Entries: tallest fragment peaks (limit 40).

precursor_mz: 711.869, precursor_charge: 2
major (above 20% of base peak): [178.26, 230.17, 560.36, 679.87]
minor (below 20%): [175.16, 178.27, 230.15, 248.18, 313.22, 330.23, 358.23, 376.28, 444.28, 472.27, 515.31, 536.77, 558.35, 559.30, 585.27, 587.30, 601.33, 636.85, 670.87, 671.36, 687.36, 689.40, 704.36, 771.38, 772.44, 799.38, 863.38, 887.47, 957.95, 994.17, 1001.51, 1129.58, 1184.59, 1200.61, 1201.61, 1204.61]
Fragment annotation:
376.28 → y1
560.36 → y3
689.40 → y4
358.23 → b1
472.27 → b2
587.30 → b3
863.38 → b5
772.44 → y5-CH4SO
887.47 → y6-CH4SO
1001.51 → y7-CH4SO
799.38 → b5-CH4SO
330.23 → a1
444.28 → a2
559.30 → a3
679.87 → precursor-CH4SO(2+)
230.17 → intact tag
Putative IDs:
  (+229.16)-QNDM(+15.99)EPSK(+229.16) (0.99)
Theoretical neutral mass: 1421.7226 Da | Matched intensity: 63% | Bonds covered: 6 of 7 | Measured neutral mass: 1421.723 Da

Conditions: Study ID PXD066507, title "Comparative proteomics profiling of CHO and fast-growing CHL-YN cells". Sample source (organism): Cricetulus griseus. Experimental condition: tmt channels: CHO-K1-IgG cells, CHL-YN-IgG cells, lung tissue (triplicates); fraction: 23. The digest was prepared with trypsin. Instrument: Orbitrap Fusion Lumos; fragmentation: HCD.